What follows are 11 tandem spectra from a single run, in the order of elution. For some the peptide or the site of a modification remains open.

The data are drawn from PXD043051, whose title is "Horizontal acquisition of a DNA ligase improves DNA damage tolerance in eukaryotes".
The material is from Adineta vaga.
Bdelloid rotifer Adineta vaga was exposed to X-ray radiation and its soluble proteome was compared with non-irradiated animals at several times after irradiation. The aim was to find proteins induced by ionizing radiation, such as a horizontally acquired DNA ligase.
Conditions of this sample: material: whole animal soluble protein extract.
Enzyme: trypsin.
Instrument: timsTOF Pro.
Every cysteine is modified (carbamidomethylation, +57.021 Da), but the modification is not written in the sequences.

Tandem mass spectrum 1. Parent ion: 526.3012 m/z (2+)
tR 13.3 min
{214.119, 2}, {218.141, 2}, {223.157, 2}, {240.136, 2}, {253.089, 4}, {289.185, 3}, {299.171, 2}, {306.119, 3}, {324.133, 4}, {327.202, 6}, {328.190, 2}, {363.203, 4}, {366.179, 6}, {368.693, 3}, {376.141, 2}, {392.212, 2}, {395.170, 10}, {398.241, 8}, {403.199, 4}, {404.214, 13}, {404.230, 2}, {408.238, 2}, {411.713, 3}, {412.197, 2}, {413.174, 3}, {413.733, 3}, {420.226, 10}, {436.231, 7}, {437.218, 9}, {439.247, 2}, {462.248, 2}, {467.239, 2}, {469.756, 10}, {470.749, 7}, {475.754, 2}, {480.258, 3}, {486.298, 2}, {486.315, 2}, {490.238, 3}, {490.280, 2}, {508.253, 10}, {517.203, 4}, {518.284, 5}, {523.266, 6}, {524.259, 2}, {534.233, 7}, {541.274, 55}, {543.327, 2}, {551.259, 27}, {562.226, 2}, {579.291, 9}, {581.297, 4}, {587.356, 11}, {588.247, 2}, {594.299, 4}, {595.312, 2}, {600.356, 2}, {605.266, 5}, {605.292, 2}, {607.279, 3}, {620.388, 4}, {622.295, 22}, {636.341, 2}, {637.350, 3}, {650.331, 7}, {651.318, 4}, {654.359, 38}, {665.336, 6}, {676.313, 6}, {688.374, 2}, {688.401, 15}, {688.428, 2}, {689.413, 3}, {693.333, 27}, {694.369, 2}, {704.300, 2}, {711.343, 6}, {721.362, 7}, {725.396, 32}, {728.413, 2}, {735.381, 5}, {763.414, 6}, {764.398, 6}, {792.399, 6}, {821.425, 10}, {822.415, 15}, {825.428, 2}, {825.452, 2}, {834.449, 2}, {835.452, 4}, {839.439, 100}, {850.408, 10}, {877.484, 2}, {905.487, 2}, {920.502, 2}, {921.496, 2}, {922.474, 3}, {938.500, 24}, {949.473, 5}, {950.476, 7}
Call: LVNALHDAAK [confident]
Share of listed intensity explained: 54%; Neutral mass: 1050.588 Da
Matched peaks: 839.439 = y8 | 541.274 = y5 | 654.359 = y6 | 725.396 = y7 | 938.500 = y9 | 822.415 = y8-NH3 | 404.214 = y4 | 469.756 = y9++ | 821.425 = y8-H2O | 395.170 = int HDAA | 420.226 = y8++ | 437.218 = int ALHD | 398.241 = b4 | 436.231 = int NALH | 366.179 = int LHD | 523.266 = y5-H2O | 327.202 = b3 | 763.414 = b7 | 324.133 = int HDA | 363.203 = y7++ | 289.185 = y3 | 411.713 = y8-NH3++ | 905.487 = b9 | 299.171 = int NAL | 834.449 = b8 | 214.119 = int VN | 636.341 = y6-H2O | 920.502 = y9-H2O

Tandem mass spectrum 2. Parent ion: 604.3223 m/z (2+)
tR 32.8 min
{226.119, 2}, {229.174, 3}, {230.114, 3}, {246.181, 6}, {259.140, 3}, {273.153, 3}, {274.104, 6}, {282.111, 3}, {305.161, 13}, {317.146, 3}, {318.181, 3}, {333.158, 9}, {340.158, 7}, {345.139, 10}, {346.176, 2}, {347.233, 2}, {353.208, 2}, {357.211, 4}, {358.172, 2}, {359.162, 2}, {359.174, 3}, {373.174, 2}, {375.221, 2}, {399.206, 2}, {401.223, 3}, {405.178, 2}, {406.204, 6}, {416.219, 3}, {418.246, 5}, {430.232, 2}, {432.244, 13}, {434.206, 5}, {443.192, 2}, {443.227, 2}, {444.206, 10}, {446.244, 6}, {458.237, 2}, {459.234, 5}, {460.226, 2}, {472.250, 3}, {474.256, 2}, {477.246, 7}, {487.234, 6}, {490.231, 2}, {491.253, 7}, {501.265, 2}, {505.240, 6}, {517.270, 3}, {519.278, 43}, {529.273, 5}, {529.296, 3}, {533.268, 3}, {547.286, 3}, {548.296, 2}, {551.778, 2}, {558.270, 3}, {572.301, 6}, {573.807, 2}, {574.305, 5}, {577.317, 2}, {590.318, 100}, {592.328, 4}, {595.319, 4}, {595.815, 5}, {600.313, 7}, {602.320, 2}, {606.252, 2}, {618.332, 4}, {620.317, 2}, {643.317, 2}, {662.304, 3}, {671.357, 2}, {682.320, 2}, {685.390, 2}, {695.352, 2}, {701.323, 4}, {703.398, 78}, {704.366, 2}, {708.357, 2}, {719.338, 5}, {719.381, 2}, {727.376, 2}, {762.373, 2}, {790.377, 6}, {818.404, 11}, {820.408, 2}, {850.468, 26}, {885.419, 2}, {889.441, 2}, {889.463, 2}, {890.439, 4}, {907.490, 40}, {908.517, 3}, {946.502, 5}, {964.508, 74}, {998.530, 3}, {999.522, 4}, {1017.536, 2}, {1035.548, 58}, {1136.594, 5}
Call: ATAGGFIASGEVK [confident]
Share of listed intensity explained: 70%; Neutral mass: 1206.630 Da
Matched peaks: 590.318 = y6 | 703.398 = y7 | 964.508 = y10 | 1035.548 = y11 | 519.278 = y5 | 907.490 = y9 | 850.468 = y8 | 432.244 = y4 | 345.139 = int ASGE | 333.158 = int AGGF | 477.246 = a6 | 340.158 = b5-H2O | 600.313 = b7-H2O | 505.240 = b6 | 274.104 = int SGE | 487.234 = b6-H2O | 572.301 = y6-H2O | 246.181 = y2 | 1136.594 = y12 | 946.502 = y10-H2O | 595.319 = parent-H2O++ | 357.211 = y3-H2O | 318.181 = int GFI | 230.114 = int TAG | 671.357 = b8-H2O | 226.119 = b3-H2O | 373.174 = int SGEV | 501.265 = y5-H2O | 1017.536 = y11-H2O | 375.221 = y3 | 685.390 = y7-H2O | 358.172 = b5

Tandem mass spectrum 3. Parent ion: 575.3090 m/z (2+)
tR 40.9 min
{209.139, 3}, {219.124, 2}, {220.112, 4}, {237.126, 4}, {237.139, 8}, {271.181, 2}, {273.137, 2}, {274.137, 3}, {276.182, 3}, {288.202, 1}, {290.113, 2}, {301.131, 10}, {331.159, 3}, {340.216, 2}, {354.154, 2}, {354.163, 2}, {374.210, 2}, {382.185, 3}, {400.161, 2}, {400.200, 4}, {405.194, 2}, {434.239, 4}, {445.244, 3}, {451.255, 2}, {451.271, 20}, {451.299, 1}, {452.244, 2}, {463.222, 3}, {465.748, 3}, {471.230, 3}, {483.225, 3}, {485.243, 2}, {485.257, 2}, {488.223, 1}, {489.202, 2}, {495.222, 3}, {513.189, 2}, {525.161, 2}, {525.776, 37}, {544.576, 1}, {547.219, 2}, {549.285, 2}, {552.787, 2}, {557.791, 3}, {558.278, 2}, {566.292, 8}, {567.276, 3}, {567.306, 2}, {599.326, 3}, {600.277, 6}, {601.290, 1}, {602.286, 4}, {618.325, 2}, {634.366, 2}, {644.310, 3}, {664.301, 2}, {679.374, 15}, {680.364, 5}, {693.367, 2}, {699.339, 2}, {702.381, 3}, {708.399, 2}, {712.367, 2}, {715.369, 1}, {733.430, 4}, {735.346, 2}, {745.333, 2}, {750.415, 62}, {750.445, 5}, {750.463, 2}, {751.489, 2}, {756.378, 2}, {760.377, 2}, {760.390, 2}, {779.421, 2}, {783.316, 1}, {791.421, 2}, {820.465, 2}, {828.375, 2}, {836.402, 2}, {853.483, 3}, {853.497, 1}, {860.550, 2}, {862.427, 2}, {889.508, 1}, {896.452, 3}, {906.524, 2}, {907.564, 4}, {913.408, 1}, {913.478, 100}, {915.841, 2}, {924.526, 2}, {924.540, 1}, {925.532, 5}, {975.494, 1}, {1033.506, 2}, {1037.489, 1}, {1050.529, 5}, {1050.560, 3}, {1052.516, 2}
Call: VHYALDYLR [confident]
Share of listed intensity explained: 63%; Neutral mass: 1148.603 Da
Matched peaks: 913.478 = y7 | 750.415 = y6 | 525.776 = y8++ | 451.271 = y3 | 679.374 = y5 | 301.131 = int HY | 566.292 = y4 | 237.139 = b2 | 1050.529 = y8 | 434.239 = y3-NH3 | 400.200 = b3 | 382.185 = b3-H2O | 463.222 = int YALD | 896.452 = y7-NH3 | 471.230 = b4 | 209.139 = a2 | 273.137 = int HY-CO | 1033.506 = y8-NH3 | 219.124 = b2-H2O | 271.181 = y2-NH3 | 699.339 = b6 | 975.494 = b8 | 288.202 = y2

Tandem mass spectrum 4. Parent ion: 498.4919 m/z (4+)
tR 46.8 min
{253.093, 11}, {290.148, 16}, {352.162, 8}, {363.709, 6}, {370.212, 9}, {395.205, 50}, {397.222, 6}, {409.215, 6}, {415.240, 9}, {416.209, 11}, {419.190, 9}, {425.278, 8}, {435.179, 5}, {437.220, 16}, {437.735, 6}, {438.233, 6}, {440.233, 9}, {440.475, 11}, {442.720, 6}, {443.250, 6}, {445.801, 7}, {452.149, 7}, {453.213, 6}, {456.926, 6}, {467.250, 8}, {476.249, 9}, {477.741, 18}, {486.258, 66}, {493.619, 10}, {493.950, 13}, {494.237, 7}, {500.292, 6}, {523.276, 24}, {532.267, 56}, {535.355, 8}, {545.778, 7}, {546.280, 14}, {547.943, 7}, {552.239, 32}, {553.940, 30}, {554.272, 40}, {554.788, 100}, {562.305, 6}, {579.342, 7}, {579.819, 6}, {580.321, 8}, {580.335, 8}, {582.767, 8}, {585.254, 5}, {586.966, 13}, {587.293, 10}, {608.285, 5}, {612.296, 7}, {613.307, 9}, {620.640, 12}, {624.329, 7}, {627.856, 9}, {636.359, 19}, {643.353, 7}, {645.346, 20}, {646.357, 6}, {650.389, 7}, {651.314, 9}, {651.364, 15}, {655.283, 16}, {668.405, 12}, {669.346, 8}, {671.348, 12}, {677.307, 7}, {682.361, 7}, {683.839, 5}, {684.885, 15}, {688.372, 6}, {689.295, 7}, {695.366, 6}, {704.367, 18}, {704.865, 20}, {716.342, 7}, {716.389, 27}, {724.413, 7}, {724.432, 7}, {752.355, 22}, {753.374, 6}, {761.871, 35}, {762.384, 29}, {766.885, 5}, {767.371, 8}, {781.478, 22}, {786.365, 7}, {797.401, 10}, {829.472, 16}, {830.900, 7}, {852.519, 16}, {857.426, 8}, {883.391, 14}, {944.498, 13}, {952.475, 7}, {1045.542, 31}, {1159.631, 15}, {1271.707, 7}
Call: MTVHDALDHPWLREDR [confident]
Share of listed intensity explained: 39%; Neutral mass: 1989.938 Da
Matched peaks: 554.788 = y8++ | 486.258 = y7++ | 554.272 = y13+++ isotope | 761.871 = y12++ | 553.940 = y13+++ | 704.865 = y11++ isotope | 477.741 = y7-NH3++ | 704.367 = y11++ | 290.148 = y2 | 655.283 = b6 | 883.391 = b8 | 546.280 = y8-NH3++ | 586.966 = y14+++ | 671.348 = y5-NH3 | 620.640 = y15+++ | 440.475 = y14++++ | 797.401 = int PWLRED | 419.190 = y3 | 857.426 = y6-NH3 | 352.162 = int VHD | 612.296 = y9++ | 494.237 = parent-NH3++++ | 545.778 = y8-H2O++ | 397.222 = int PWL | 453.213 = int TVHD | 438.233 = y6++ isotope | 688.372 = y5 | 437.735 = y6++ | 695.366 = y11-H2O++ | 753.374 = y12-NH3++

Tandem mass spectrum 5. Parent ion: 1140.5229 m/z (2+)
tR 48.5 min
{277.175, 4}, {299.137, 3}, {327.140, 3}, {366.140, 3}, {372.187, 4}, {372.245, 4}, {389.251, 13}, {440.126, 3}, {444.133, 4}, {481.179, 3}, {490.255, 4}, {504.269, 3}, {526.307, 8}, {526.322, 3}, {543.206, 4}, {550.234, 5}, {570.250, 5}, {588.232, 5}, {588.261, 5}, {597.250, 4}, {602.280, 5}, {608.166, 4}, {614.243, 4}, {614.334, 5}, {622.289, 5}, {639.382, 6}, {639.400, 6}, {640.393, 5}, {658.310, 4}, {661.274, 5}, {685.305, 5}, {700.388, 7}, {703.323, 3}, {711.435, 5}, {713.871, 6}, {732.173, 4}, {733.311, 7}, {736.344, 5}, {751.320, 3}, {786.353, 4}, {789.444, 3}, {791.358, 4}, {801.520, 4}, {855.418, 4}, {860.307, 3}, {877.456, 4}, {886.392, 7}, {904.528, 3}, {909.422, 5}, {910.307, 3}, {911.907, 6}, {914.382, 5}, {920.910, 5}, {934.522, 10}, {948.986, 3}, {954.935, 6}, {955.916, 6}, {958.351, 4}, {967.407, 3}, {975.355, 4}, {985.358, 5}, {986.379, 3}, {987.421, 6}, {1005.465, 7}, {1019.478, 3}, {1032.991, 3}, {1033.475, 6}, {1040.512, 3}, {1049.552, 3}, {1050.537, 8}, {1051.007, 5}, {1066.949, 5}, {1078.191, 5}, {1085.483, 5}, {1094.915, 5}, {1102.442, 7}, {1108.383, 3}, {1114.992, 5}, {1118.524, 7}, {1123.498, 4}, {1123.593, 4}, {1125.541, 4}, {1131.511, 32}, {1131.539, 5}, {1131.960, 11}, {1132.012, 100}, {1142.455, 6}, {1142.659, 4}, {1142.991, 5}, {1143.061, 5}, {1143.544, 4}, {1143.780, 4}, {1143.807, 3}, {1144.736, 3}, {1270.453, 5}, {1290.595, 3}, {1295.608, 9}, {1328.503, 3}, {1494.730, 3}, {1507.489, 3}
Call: QSGVTDYYAMDDSHALHLTR [confident]
Share of listed intensity explained: 40%; Neutral mass: 2279.031 Da
Matched peaks: 1132.012 = parent-NH3++ | 1131.511 = parent-H2O++ | 389.251 = y3 | 934.522 = y8 | 1295.608 = y11 | 526.307 = y4 | 886.392 = a8 | 733.311 = b7-H2O | 954.935 = y16++ | 639.400 = y5 | 570.250 = b6-H2O | 588.261 = b6 | 914.382 = b8 | 372.187 = b4 | 543.206 = int TDYY | 1049.552 = y9 | 1032.991 = y18++ | 1328.503 = b12-H2O | 967.407 = b9-H2O | 751.320 = b7

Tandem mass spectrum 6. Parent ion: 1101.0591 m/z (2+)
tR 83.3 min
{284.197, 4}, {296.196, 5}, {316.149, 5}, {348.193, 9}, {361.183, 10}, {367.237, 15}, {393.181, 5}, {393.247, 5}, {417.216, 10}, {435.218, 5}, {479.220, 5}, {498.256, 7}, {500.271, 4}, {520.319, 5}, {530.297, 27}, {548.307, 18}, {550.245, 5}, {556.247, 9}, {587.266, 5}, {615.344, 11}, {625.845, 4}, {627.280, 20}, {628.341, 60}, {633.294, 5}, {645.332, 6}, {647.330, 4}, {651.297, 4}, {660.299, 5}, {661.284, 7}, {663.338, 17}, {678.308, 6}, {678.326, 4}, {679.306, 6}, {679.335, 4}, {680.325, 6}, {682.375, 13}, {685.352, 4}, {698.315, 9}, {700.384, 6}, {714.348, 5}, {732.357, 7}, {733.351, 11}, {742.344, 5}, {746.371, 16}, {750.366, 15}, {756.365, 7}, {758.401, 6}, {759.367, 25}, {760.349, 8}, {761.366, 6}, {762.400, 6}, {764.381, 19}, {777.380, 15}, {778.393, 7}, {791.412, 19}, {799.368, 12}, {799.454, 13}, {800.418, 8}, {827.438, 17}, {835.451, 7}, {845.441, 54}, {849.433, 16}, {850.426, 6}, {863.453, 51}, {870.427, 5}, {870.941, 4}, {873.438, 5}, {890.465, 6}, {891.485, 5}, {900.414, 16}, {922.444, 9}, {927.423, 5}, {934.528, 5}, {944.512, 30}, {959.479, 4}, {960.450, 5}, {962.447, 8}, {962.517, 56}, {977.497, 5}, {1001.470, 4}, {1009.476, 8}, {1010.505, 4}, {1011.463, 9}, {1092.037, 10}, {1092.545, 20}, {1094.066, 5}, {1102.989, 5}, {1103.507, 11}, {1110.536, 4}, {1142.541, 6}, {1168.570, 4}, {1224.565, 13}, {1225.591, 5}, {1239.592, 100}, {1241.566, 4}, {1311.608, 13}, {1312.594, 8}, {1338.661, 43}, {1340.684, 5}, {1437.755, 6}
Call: IAYSLDTVVPLETTAAYDMK [tentative]; alternatively LAYSLDTVVPLETTAAYDMK [tentative]
I/L variants: identical fragment masses.
Neutral mass: 2200.104 Da
Matched peaks (top candidate): 1239.592 = y11 | 962.517 = b9 | 845.441 = b8-H2O | 863.453 = b8 | 1338.661 = y12 | 944.512 = b9-H2O | 530.297 = b5-H2O | 1092.545 = parent-NH3++ | 627.280 = y5 | 764.381 = b7 | 548.307 = b5 | 663.338 = b6 | 746.371 = b7-H2O | 900.414 = y8 | 799.368 = y7 | 1092.037 = parent-H2O++ | 417.216 = b4-H2O | 556.247 = y4 | 698.315 = y6 | 348.193 = b3 | 1142.541 = y10 | 645.332 = b6-H2O | 435.218 = b4 | 393.181 = y3 | 934.528 = a9 | 316.149 = int SLD | 296.196 = int VVP
Looks chimeric with: DLYANTVLSGGTSMYPGIADR, charge 2, m/z 1101.03; its peaks: 361.183 = y3 | 628.341 = y6 | 678.308 = b6 | 777.380 = b7 | 890.465 = b8 | 922.444 = y8 | 977.497 = b9 | 1009.476 = y9 | 1224.565 = y12 | 1311.608 = y13

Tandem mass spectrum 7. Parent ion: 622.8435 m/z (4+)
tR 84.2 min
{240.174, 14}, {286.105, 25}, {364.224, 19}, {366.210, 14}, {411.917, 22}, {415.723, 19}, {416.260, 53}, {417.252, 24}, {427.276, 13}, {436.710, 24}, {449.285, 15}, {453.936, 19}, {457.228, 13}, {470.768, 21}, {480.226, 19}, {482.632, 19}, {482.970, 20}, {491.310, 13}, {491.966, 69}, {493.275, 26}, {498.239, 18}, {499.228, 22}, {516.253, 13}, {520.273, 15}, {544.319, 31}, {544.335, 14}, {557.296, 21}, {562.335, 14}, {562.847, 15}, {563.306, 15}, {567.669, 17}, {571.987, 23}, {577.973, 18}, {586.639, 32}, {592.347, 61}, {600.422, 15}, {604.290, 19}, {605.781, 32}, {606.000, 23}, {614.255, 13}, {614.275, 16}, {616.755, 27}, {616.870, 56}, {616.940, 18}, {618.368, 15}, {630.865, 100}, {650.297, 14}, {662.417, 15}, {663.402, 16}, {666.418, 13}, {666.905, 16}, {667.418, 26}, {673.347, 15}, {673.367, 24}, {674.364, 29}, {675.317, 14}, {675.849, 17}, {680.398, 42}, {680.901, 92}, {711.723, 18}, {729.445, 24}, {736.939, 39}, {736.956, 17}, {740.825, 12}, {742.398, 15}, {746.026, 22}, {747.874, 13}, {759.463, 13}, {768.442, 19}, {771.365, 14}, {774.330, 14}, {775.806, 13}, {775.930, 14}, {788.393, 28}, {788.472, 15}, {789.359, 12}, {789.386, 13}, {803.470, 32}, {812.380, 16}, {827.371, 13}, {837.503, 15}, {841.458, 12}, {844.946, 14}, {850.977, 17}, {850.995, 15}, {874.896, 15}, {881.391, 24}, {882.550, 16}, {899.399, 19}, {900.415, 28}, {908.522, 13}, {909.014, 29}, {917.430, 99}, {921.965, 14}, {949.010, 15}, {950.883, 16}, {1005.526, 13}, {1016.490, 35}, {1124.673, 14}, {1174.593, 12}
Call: HIELVPLHLAHVLVEDEQGLAR [fairly confident]
Share of listed intensity explained: 33%; Neutral mass: 2487.345 Da
Matched peaks: 630.865 = b11++ | 917.430 = y8 | 592.347 = b5 | 416.260 = y4 | 680.398 = b12++ | 736.939 = b13++ | 1016.490 = y9 | 544.319 = y5 | 674.364 = y12-H2O++ | 900.415 = y8-NH3 | 788.393 = y7 | 493.275 = b4 | 673.367 = y6 | 606.000 = b16+++ | 453.936 = b12+++ | 567.669 = b15+++ | 850.995 = b15++ | 449.285 = int HVLV | 949.010 = y17++ | 562.335 = b10++ | 771.365 = y7-NH3 | 908.522 = b16++ | 457.228 = int LVED

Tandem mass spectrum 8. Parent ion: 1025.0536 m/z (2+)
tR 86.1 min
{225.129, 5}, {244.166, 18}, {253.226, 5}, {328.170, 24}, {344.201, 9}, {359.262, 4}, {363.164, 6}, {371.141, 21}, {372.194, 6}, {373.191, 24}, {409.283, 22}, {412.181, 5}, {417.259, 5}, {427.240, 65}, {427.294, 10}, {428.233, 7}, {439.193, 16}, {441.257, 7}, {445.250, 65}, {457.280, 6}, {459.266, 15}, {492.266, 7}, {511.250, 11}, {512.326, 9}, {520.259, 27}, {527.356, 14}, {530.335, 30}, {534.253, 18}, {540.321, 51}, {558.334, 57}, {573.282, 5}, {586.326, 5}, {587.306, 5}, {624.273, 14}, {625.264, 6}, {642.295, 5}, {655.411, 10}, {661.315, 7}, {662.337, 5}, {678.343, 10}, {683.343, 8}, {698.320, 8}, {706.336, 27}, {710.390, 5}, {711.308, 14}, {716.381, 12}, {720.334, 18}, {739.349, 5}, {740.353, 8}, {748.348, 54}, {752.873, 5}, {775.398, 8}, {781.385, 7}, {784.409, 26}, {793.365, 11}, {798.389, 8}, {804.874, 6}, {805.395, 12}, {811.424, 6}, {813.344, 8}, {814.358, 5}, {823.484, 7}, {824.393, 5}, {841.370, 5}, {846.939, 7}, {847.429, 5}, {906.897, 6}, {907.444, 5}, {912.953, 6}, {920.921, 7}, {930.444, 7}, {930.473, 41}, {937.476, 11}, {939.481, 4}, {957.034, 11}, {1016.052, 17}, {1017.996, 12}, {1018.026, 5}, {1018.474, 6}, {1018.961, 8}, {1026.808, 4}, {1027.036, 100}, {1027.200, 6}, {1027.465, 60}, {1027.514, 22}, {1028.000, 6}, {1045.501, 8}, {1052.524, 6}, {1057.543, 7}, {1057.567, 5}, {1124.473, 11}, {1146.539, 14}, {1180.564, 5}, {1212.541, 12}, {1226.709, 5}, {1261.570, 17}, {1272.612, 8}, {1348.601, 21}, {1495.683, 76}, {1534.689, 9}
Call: HSVDGQSLLNELTQLGLPK [fairly confident]
Share of listed intensity explained: 9%; Neutral mass: 2048.093 Da
Matched peaks: 244.166 = y2 | 1016.052 = parent-H2O++ | 439.193 = b4 | 624.273 = b6 | 711.308 = b7 | 527.356 = y5 | 937.476 = b9 | 655.411 = y6 | 846.939 = b16++ | 824.393 = b8 | 1180.564 = b11 | 752.873 = b14-H2O++

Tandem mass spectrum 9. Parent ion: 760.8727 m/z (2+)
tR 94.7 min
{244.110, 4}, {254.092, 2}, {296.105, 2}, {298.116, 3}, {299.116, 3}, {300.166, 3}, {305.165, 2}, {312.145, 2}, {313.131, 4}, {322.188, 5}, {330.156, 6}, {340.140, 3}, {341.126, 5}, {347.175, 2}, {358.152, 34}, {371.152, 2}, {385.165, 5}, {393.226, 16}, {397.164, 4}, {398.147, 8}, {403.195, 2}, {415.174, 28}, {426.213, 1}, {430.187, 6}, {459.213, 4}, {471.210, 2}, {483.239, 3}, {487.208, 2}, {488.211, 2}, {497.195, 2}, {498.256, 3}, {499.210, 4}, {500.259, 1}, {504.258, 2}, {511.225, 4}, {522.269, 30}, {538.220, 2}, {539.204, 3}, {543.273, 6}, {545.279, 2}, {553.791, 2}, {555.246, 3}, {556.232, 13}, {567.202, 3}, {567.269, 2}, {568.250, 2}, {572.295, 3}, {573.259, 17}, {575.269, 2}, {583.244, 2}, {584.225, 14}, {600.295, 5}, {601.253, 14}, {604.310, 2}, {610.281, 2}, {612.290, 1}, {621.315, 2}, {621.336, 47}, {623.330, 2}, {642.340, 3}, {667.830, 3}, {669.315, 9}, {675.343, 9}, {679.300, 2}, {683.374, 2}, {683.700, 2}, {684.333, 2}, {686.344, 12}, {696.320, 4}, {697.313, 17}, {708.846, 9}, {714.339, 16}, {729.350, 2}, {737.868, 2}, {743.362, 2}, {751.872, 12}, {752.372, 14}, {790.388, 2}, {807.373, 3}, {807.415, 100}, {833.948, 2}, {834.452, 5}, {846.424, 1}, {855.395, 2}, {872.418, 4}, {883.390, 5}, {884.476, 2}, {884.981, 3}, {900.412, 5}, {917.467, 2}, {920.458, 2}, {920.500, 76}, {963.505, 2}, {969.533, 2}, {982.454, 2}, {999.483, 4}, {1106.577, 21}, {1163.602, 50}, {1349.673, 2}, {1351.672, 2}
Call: NGWGWLWVEAFR [confident]
Share of listed intensity explained: 79%; Neutral mass: 1519.731 Da
Matched peaks: 807.415 = y6 | 920.500 = y7 | 1163.602 = y9 | 621.336 = y5 | 358.152 = b3 | 522.269 = y4 | 415.174 = b4 | 1106.577 = y8 | 697.313 = b6-NH3 | 573.259 = a5 | 714.339 = b6 | 393.226 = y3 | 584.225 = b5-NH3 | 752.372 = parent-NH3++ | 601.253 = b5 | 751.872 = parent-H2O++ | 686.344 = a6 | 675.343 = y10++ | 398.147 = b4-NH3 | 330.156 = a3 | 543.273 = int WGWL | 430.187 = int WGW | 322.188 = y2 | 883.390 = b7-NH3 | 341.126 = b3-NH3 | 900.412 = b7 | 872.418 = a7 | 397.164 = b4-H2O | 244.110 = int GW | 999.483 = b8 | 696.320 = b6-H2O | 340.140 = b3-H2O | 305.165 = y2-NH3 | 504.258 = y4-H2O | 545.279 = y8-NH3++ | 1349.673 = y10 | 487.208 = int GWGW | 583.244 = b5-H2O | 604.310 = y5-NH3 | 553.791 = y8++ | 982.454 = b8-NH3 | 790.388 = y6-NH3

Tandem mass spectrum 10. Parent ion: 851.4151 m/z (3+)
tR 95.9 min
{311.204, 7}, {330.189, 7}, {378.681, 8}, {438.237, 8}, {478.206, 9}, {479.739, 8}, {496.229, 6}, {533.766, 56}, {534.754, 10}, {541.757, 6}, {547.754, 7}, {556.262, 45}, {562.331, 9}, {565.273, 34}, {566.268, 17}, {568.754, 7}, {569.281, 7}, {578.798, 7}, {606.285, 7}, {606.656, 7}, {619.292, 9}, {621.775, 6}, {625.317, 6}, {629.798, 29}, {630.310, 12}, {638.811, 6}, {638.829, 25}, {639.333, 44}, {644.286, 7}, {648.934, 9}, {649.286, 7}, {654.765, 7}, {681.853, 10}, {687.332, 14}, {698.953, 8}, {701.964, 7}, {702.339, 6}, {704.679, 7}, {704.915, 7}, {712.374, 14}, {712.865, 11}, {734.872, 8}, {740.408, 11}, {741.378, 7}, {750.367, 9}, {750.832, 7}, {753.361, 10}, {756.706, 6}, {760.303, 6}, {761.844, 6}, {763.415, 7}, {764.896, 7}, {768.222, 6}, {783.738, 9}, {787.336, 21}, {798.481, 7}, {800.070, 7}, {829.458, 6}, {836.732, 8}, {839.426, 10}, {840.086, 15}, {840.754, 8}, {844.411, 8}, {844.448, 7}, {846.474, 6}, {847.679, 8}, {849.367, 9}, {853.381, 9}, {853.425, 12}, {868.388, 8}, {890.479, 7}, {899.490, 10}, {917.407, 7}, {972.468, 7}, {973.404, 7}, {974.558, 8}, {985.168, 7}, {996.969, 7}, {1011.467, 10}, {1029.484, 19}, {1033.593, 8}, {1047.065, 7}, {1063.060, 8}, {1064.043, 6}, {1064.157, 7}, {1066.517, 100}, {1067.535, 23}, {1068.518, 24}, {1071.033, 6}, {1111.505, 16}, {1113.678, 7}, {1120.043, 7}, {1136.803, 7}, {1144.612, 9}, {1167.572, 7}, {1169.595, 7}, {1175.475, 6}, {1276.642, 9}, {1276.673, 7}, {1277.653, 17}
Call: GPNNEQFGAITFPLPMNYLICR [tentative]
Neutral mass: 2551.223 Da
Matched peaks: 1066.517 = y8 | 533.766 = y8++ | 638.829 = y10++ | 787.336 = b7 | 1111.505 = b11-H2O | 712.374 = y11++ | 630.310 = y10-NH3++ | 1011.467 = b10-NH3 | 619.292 = int PMNYL | 1276.642 = y10

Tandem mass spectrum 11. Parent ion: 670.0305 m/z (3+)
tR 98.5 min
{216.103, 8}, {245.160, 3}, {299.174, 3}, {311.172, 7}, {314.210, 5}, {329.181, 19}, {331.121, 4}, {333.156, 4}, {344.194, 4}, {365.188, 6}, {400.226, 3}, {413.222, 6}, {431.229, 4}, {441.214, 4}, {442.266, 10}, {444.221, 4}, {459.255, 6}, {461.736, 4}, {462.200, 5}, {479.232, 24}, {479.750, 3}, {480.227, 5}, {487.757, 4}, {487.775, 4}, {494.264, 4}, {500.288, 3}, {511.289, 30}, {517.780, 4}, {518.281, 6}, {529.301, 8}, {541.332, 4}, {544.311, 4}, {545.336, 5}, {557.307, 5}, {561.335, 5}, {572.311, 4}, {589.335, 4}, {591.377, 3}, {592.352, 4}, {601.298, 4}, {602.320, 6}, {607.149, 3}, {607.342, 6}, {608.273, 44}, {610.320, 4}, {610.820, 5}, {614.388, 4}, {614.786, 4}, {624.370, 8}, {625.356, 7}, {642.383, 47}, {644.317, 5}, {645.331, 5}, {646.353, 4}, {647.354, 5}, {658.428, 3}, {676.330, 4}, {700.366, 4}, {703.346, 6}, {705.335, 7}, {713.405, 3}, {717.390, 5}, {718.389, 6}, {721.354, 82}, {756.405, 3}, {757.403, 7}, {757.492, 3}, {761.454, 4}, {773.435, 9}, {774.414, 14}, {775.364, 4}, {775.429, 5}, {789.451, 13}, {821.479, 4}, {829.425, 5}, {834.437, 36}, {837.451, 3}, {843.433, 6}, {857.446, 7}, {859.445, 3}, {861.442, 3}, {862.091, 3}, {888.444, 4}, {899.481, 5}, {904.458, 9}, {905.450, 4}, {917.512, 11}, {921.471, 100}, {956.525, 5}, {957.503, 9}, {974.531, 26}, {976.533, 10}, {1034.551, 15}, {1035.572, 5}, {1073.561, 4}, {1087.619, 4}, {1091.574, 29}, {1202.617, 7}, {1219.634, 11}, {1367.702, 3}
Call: LLETM(+15.99)GLSILSSTQSQRK [fairly confident]
Share of listed intensity explained: 25%; Neutral mass: 2007.070 Da
Matched peaks: 921.471 = y8 | 834.437 = y7 | 974.531 = b9 | 1034.551 = y9 | 774.414 = b7 | 904.458 = y8-NH3 | 843.433 = b8-H2O | 956.525 = b9-H2O | 517.780 = y9++ | 1087.619 = b10 | 646.353 = y5 | 500.288 = y4-H2O | 861.442 = b8 | 756.405 = b7-H2O